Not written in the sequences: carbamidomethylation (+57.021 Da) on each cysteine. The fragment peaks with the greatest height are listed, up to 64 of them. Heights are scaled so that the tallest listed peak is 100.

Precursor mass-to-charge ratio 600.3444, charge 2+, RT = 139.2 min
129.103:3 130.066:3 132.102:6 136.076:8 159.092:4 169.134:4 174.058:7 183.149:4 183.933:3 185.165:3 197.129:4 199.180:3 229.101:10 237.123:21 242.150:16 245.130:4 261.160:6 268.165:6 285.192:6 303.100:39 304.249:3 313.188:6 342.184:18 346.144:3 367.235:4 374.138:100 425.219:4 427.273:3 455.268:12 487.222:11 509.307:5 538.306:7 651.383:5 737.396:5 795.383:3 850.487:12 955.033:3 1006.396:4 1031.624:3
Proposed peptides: {"AGLAPVPMIIFA": "99%"}
Calculated mass: 1198.6784 Da
Share of listed intensity explained: 19%
Backbone bonds with an ion: 6 of 11
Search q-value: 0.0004
Protein match: Uroporphyrinogen decarboxylase (Urod, G3GYQ9)
Organism: Cricetulus griseus
Neutral mass: 1198.674 Da
Termini: one end was not made by the enzyme
Interpreted peaks:
129.103 3 none
130.066 3 none
132.102 6 none
136.076 8 none
159.092 4 none
169.134 4 none
174.058 7 none
183.149 4 none
183.933 3 none
185.165 3 none
197.129 4 none
199.180 3 none
229.101 10 none
237.123 21 y2
242.150 16 b3
245.130 4 none
261.160 6 none
268.165 6 none
285.192 6 a4
303.100 39 none
304.249 3 none
313.188 6 b4
342.184 18 none
346.144 3 none
367.235 4 none
374.138 100 none
425.219 4 none
427.273 3 none
455.268 12 none
487.222 11 none
509.307 5 b6
538.306 7 none
651.383 5 none
737.396 5 b8
795.383 3 none
850.487 12 b9
955.033 3 none
1006.396 4 none
1031.624 3 none

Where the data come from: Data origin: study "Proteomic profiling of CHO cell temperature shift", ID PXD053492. The sample was taken from Cricetulus griseus. Conditions of this sample: strain: CHO-K1 (monoclonal antibody producing); material: cells; medium: SFM-II; treatment: 37 °C (no shift). Proteins were digested with trypsin. Measured on Orbitrap Eclipse (HCD).